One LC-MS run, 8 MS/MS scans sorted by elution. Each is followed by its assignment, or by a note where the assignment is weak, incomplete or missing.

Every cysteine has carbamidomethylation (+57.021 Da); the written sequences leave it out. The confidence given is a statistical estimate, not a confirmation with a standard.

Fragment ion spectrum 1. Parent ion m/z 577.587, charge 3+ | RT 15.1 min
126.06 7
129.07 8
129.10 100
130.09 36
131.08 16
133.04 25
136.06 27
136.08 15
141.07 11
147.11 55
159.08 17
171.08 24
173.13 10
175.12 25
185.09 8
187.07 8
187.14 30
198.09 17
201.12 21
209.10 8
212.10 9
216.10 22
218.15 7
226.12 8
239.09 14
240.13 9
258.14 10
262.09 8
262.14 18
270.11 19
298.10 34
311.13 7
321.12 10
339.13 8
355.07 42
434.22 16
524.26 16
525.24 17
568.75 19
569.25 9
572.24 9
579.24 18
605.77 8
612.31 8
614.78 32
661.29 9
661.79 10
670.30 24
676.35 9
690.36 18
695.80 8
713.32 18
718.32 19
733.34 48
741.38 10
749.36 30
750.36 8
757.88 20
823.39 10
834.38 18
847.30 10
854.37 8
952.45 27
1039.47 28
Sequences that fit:
- EGTSQADAHTPSDATDK: strong, 90%
Modifications: none | Molecular formula: C68H107N21O32 | Calculated mass: 1729.7391 Da | Share of listed intensity explained: 36% | Measured neutral mass: 1729.739 Da
Assigned peaks: y1-H2O 129.10; y1-NH3 130.09; y1 147.11; a2 159.08; b2 187.07; y4-NH3(2+) 209.10; y2 262.14; b3-H2O 270.11; y4 434.22; y12-H2O(2+) 605.77; y12(2+) 614.78; y13-NH3(2+) 670.30; y14-H2O(2+) 713.32; y7 733.34; y8 834.38

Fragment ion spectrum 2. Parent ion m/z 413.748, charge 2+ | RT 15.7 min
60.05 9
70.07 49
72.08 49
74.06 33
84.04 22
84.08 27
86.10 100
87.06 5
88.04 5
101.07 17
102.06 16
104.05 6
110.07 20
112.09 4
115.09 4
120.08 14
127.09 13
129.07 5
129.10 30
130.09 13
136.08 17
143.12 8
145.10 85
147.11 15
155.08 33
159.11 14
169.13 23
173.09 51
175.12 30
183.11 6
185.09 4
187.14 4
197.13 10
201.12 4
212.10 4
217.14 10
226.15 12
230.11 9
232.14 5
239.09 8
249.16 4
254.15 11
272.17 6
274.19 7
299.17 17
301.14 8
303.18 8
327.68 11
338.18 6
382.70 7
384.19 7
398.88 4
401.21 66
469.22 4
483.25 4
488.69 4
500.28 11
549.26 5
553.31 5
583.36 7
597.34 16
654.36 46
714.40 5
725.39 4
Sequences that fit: not identified
Measured neutral mass: 825.481 Da

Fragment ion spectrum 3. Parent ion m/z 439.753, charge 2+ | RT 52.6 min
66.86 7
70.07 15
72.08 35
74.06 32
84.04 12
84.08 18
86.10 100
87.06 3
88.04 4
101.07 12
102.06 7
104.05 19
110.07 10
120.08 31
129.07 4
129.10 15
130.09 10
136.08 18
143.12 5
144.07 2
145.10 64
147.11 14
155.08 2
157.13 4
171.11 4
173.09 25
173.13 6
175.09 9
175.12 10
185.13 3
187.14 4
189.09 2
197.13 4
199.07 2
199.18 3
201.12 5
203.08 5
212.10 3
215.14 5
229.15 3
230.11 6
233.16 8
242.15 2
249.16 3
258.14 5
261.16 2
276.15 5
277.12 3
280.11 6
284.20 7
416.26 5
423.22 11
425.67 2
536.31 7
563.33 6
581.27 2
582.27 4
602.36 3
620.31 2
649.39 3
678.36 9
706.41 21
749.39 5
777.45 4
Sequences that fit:
- TALGEFLK: weak, 55%
- TAGLEFLK: very weak, 5%
Measured neutral mass: 877.491 Da
Assigned peaks for the leading candidate: a1 74.06; Imm-E-H2O 84.04; Imm-K-NH3 84.08; Imm-L/I 86.10; Imm-E 102.06; Imm-F 120.08; y1-H2O 129.10; y1-NH3 130.09; internal LG-CO 143.12; a2 145.10; y1 147.11; b2-H2O 155.08; internal AL-CO 157.13; internal LG 171.11; b2 173.09; internal AL 185.13; internal FL-CO 233.16; internal ALG 242.15; internal FL 261.16; internal EF 277.12; y4 536.31; y6 706.41; y7 777.45
Apparently also in the isolation window: MADFGLAR, charge 2, m/z 440.72; its peaks: y1 175.12; b2 203.08; y4 416.26; y5 563.33; y6 678.36; y7 749.39

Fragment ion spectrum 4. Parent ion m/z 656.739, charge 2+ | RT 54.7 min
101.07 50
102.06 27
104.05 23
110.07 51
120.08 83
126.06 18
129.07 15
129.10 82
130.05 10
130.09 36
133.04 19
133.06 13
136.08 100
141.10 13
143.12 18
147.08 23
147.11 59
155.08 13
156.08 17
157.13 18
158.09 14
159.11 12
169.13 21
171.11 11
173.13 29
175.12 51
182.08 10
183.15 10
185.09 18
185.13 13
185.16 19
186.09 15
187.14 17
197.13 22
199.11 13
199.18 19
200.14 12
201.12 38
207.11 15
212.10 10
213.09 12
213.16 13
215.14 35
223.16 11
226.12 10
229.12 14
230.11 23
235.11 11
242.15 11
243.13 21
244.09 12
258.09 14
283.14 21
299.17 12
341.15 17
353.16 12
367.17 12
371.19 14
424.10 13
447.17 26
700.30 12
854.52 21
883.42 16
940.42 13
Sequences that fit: no reliable match
Measured neutral mass: 1311.463 Da

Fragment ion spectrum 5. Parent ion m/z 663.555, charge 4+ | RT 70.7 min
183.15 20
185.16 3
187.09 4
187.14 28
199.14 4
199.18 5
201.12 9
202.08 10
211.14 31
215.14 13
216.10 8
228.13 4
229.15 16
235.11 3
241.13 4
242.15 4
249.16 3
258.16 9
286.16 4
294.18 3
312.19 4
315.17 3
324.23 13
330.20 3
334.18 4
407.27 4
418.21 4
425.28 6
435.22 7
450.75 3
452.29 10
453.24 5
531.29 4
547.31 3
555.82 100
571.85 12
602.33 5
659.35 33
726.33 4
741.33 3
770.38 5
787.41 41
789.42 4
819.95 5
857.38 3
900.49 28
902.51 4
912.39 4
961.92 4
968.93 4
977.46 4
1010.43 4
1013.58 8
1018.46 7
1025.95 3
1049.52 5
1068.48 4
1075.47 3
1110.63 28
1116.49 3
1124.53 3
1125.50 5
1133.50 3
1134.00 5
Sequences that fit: unknown
Measured neutral mass: 2650.191 Da
Several fragments fit a peptide of similar m/z: TLPLIQGAINER, charge 2, m/z 662.88; its peaks: b2 215.14; b3 312.19; y3 418.21; b4 425.28; y4 531.29; y5 602.33; y6 659.35; y7 787.41; y8 900.49; y10 1110.63

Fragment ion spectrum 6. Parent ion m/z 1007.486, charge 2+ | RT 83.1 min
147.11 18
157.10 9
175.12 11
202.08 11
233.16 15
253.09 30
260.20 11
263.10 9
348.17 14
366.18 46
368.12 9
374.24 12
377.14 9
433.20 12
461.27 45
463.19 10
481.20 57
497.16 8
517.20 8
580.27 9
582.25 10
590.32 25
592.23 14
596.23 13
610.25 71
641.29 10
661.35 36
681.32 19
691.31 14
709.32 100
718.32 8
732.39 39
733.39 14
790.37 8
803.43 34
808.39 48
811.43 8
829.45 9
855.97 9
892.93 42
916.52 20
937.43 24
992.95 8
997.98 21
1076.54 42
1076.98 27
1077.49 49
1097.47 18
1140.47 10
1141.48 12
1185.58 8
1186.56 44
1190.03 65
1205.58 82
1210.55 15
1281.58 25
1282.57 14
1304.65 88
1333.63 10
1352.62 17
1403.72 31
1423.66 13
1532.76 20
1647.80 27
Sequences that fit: no reliable match
Measured neutral mass: 2012.957 Da

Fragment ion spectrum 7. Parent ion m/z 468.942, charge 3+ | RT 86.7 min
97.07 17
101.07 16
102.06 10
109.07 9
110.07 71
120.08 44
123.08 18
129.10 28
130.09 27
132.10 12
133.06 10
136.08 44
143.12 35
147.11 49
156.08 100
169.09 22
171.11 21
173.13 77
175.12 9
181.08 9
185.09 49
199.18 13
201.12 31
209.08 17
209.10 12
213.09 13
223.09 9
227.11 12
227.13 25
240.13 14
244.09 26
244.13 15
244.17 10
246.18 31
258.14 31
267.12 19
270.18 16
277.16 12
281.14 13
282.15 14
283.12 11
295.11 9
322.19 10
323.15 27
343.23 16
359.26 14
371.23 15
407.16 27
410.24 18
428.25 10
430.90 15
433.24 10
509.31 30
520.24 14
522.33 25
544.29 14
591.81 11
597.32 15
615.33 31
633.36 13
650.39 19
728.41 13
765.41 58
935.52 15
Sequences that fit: no reliable match
Measured neutral mass: 1403.804 Da

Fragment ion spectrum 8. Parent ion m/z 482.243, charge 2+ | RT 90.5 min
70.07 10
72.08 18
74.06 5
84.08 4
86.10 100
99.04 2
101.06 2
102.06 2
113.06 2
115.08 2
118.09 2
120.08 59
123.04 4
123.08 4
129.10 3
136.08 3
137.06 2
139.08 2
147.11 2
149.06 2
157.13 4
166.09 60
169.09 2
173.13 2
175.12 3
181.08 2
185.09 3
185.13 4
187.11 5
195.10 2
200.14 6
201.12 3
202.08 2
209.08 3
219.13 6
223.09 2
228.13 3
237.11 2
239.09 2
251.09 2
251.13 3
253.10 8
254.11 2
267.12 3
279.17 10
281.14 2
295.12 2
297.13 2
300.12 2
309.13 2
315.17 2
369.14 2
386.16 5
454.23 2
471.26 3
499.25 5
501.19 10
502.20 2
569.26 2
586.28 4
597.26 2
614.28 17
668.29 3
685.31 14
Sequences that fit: unknown
Measured neutral mass: 962.471 Da

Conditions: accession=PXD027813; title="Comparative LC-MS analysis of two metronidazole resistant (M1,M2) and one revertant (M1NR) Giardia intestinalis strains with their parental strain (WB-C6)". Taxonomy: Giardia lamblia ATCC 50803. Proteomic comparison of two UV-mutagenesis-derived, in vitro selected metronidazole-resistant Giardia intestinalis lines (M1, M2) and a spontaneous sensitive revertant (M1NR) with their parental line WB-C6, to find changes underlying metronidazole resistance. Four replicates per line were grown without metronidazole; M1 was also grown with 20 µM metronidazole. The sample: material: trophozoite cells; medium: TYI-S-33; strain: WB-C6; genotype: parental, metronidazole sensitive. The proteins underwent trypsin digestion. Spectra from Q Exactive Plus, fragmentation method HCD.